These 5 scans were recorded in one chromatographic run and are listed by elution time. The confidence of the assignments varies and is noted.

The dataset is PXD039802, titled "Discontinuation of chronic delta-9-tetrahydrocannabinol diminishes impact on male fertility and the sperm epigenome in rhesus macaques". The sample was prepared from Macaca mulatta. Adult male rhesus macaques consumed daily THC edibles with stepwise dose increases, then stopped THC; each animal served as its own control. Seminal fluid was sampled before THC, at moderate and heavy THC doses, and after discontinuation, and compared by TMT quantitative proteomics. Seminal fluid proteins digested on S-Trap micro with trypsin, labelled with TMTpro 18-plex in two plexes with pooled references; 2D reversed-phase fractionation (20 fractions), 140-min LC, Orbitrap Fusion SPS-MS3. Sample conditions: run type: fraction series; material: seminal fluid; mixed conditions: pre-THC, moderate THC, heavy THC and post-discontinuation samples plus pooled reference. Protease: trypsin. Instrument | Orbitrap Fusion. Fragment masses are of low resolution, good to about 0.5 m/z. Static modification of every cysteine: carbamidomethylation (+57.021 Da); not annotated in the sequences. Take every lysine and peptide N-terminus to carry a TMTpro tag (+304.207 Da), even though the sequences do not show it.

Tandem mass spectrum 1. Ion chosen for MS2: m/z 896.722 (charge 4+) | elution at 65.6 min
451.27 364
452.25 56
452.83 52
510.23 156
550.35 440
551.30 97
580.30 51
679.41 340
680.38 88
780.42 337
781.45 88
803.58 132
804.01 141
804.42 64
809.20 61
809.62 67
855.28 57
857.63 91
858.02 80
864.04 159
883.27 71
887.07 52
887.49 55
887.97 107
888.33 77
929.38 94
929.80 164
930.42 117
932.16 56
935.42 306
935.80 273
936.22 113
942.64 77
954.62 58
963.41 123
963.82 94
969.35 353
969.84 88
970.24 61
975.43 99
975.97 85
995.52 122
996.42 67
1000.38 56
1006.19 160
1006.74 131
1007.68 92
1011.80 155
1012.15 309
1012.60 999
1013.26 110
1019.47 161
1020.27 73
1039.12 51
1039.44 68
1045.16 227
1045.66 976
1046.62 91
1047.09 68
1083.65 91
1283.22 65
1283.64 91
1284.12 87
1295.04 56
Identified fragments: 451.27: y1; 452.25: y1 isotope; 452.83: b5^2; 510.23: b6^2; 550.35: y2; 551.30: y2 isotope; 679.41: y3; 680.38: y3 isotope; 780.42: y4; 781.45: y4 isotope; 864.04: b18^3; 935.42: b20^3; 969.35: b21^3; 975.43: b12^2; 995.52: y6; 996.42: y6 isotope; 1012.15: b22^3; 1019.47: b6; 1020.27: b6 isotope; 1045.16: b23^3; 1283.64: y18^2; 1295.04: b18^2
Possible identities:
1. LHYGEN[+0.9840]GVQKDVSQSSSYSQTEVK 0.85
Modified residues: deamidation on N6 | Backbone bonds with an ion: 8 of 23 | Stretches of unproven order: L1-E5, G7-V12, S13-Y18, S19-Q20

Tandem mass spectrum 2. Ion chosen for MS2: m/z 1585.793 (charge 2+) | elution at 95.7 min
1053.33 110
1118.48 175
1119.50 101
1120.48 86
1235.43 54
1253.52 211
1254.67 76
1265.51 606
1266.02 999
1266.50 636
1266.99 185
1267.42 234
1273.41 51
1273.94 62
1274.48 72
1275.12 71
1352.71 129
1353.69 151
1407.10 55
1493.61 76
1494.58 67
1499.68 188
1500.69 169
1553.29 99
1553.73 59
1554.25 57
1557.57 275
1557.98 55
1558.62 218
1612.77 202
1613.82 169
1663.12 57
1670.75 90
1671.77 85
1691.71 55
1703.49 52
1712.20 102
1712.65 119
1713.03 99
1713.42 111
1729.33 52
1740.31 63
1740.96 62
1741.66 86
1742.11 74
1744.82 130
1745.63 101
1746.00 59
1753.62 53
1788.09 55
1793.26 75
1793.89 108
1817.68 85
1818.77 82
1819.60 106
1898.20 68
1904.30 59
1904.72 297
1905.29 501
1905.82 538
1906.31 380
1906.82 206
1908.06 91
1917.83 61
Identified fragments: 1053.33: b7; 1253.52: b9; 1254.67: b9 isotope; 1352.71: b10; 1499.68: b11; 1500.69: b11 isotope; 1557.57: y10; 1612.77: b12; 1613.82: b12 isotope; 1670.75: y11; 1671.77: y11 isotope; 1691.71: b13-18; 1817.68: y12; 1818.77: y12 isotope
Possible identities:
1. AQGFTEDSIVFLPQTDKCM[+15.9949]TEQ isolated at M+1 0.55

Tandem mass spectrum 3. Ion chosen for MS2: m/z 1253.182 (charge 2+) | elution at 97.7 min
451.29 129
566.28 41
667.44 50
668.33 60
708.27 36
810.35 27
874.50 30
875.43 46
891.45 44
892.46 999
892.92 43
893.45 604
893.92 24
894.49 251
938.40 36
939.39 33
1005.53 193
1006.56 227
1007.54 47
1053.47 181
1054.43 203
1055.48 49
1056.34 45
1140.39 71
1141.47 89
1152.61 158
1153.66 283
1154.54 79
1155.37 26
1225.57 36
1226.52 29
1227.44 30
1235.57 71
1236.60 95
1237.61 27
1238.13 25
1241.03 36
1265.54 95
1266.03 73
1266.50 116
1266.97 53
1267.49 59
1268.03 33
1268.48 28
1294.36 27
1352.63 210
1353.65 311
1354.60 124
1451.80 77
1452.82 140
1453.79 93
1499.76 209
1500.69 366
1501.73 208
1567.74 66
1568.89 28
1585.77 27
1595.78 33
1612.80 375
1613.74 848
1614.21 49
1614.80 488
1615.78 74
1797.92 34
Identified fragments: 451.29: y1; 566.28: y2; 667.44: y3; 708.27: b4; 874.50: y5-18; 875.43: y5-17; 892.46: y5; 938.40: b6; 1005.53: y6; 1053.47: b7; 1140.39: b8; 1152.61: y7; 1225.57: a9; 1235.57: b9-18; 1236.60: b9-17; 1237.61: b9-17 isotope; 1352.63: b10; 1451.80: y10; 1499.76: b11; 1595.78: b12-17; 1612.80: b12
Possible identities:
1. AQGFTEDSIVFLPQTDK isolated at M+1 0.85
Modified residues: only the fixed ones | Backbone bonds with an ion: 10 of 16 | Stretches of unproven order: A1-F4, T5-E6, I9-V10, P13-Q14

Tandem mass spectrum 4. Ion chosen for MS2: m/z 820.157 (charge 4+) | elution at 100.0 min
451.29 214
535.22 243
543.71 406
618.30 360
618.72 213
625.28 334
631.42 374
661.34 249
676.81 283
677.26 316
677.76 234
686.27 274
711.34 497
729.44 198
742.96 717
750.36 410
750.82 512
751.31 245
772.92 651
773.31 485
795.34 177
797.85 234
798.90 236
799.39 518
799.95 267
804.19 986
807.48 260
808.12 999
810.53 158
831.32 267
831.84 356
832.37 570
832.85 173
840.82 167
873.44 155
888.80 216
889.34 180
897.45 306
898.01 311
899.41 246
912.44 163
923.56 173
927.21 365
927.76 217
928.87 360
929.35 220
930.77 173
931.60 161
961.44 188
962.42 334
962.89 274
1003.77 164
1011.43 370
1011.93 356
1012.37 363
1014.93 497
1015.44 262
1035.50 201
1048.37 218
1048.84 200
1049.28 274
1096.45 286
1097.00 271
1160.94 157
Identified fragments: 451.29: y1; 535.22: b2; 543.71: b7^2; 625.28: b8^2; 677.26: y14^3; 686.27: y8^2; 711.34: y3; 742.96: y9^2; 831.32: y18^3 or y4-17; 840.82: b12^2; 897.45: b13^2; 928.87: y12^2; 1011.43: y5; 1014.93: y14^2; 1096.45: y15^2; 1160.94: y16^2
Possible identities:
1. MVHN[+0.9840]GIEYGDMQLICEAYHLM[+15.9949]K 0.90
Modified residues: deamidation on N4 and oxidation on M21 | Backbone bonds with an ion: 11 of 21 | Stretches of unproven order: M1-V2, H3-I6, G9-D10, M11-Q12, C15-A17, Y18-H19, L20-M21

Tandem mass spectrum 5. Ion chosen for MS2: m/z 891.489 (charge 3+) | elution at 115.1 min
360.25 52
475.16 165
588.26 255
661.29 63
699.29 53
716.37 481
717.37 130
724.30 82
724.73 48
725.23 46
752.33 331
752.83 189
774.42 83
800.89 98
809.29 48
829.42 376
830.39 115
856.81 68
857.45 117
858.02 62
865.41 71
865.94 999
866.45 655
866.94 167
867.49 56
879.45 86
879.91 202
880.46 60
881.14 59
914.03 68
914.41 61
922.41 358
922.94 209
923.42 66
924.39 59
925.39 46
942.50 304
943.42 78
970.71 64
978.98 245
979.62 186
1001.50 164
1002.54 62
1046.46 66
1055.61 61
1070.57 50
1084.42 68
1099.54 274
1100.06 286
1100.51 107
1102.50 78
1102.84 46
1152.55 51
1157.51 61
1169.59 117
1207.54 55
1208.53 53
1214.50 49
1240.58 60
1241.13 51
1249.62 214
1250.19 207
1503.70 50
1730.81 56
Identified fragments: 360.25: y3; 475.16: y4; 588.26: y5; 661.29: b3; 699.29: y6-17; 716.37: y6; 717.37: y6 isotope; 752.33: b11^2; 774.42: b4; 800.89: b12-18^2 or b12-17^2; 809.29: b12^2; 829.42: y7; 830.39: y7 isotope; 857.45: b13-18^2 or b13-17^2; 865.94: b13^2; 922.41: b14^2; 942.50: y8; 943.42: y8 isotope; 978.98: b15^2; 1001.50: b6; 1002.54: b6 isotope; 1055.61: y9; 1100.06: b17^2; 1102.50: b7; 1152.55: y10-17; 1169.59: y10; 1249.62: b20^2; 1503.70: b11; 1730.81: b13
Possible identities:
1. N[+0.9840]QILNLTTDNANILLQIDNAR 0.75
2. NQ[+0.9840]ILNLTTDNANILLQIDNAR 0.20
Same sequence; the site is what is uncertain.